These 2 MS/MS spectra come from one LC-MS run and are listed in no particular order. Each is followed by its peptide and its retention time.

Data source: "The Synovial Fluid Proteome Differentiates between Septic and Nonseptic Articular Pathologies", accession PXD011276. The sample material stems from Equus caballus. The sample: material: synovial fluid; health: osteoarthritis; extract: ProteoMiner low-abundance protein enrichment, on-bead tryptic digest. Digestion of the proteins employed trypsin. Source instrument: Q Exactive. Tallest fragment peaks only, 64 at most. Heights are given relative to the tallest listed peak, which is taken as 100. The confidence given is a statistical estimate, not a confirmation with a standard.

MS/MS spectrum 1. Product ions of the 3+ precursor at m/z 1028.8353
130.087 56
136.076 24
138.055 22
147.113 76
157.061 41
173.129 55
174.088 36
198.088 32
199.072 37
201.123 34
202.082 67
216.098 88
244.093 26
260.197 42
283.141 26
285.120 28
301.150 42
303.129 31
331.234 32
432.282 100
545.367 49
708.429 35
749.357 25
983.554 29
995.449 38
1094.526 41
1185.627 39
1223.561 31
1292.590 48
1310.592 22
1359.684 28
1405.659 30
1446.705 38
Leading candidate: NSVNELSHNVESISQSSSSN(deam)FQYITALK
Estimated confidence: very likely, 95%
Other candidates: nothing close
Annotated peaks: 130.087: y1-NH3 | 136.076: Imm-Y | 147.113: y1 | 173.129: internal-LS-CO | 174.088: a2 | 198.088: internal-SQ-H2O | 201.123: internal-LS | 202.082: b2 | 216.098: internal-SQ | 244.093: internal-NE | 260.197: y2 | 283.141: b3-H2O | 285.120: internal-SQS-H2O | 301.150: b3 | 303.129: internal-SQS | 331.234: y3 | 432.282: y4 | 545.367: y5 | 708.429: y6 | 983.554: y8 | 995.449: b9 | 1094.526: b10 | 1185.627: y10 | 1223.561: b11 | 1292.590: b12-H2O | 1310.592: b12 | 1359.684: y12 | 1405.659: b13-H2O | 1446.705: y13
Elution time: 53.2 minutes

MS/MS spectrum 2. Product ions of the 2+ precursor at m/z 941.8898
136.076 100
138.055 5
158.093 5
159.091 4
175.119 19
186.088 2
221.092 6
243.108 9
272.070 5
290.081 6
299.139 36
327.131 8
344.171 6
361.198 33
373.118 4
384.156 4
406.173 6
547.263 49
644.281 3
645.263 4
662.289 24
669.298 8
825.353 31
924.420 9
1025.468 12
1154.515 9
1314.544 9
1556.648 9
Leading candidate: YYGGQC(cam)ETVYN(deam)GEWR
Estimated confidence: near certain, 99%
Other candidates: nothing close
Annotated peaks: 136.076: Imm-Y | 158.093: y1-NH3 | 159.091: Imm-W | 175.119: y1 | 186.088: internal-GQ | 221.092: internal-YG | 243.108: internal-GGQ | 272.070: internal-C(cam)E-H2O | 290.081: internal-C(cam)E | 299.139: a2 | 327.131: b2 | 344.171: y2-NH3 | 361.198: y2 | 384.156: b3 | 406.173: internal-YGGQ | 547.263: y4 | 644.281: y5-H2O | 645.263: y5-NH3 | 662.289: y5 | 825.353: y6 | 924.420: y7 | 1025.468: y8 | 1154.515: y9 | 1314.544: y10 | 1556.648: y13
Elution time: 39.8 minutes